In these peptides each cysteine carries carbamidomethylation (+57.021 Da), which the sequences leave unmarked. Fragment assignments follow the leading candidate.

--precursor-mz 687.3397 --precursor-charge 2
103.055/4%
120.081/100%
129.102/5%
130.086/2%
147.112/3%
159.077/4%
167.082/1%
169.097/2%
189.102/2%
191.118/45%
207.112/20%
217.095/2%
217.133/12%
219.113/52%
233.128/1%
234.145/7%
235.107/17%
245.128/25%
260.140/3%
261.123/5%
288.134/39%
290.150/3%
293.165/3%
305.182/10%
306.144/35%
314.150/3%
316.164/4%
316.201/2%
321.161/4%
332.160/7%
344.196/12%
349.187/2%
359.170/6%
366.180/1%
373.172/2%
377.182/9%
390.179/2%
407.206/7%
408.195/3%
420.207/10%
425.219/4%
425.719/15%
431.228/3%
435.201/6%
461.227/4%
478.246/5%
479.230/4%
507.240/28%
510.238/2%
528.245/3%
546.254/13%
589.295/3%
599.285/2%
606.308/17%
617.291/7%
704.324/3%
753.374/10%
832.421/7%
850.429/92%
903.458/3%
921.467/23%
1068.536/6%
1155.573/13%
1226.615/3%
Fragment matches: 120.081 [imm. F], 129.102 [y1-H2O], 130.086 [y1-NH3], 147.112 [y1], 159.077 [int(AS)], 169.097 [int(AP)], 191.118 [a2], 207.112 [int(SF-CO)], 217.095 [int(SF-H2O)], 217.133 [int(PF-CO)], 219.113 [b2], 234.145 [y2], 235.107 [int(SF)], 245.128 [int(PF)], 288.134 [b3-H2O], 305.182 [y3], 306.144 [b3], 316.164 [int(FAP)], 344.196 [int(PFV)], 373.172 [int(VSDA)], 377.182 [int(ASFA)], 420.207 [y4], 425.719 [y8^2], 431.228 [int(PFVS)], 435.201 [b4-H2O], 507.240 [y5], 546.254 [int(PFVSD)], 606.308 [y6], 617.291 [int(PFVSDA)], 753.374 [y7], 832.421 [y8-H2O], 850.429 [y8], 903.458 [y9-H2O], 921.467 [y9], 1068.536 [y10], 1155.573 [y11]
Ranking:
- FASFAPFVSDASK, 99%
Formula: C65H92N14O19; Share of listed intensity explained: 88%; Cleavages seen: 11 of 12; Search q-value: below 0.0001; Measured neutral mass: 1372.665 Da; Residues the ladder does not order: F1-A2

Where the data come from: The origin of the sample is Dreissena polymorpha. Protease for the digest: trypsin. Data were collected on Q Exactive.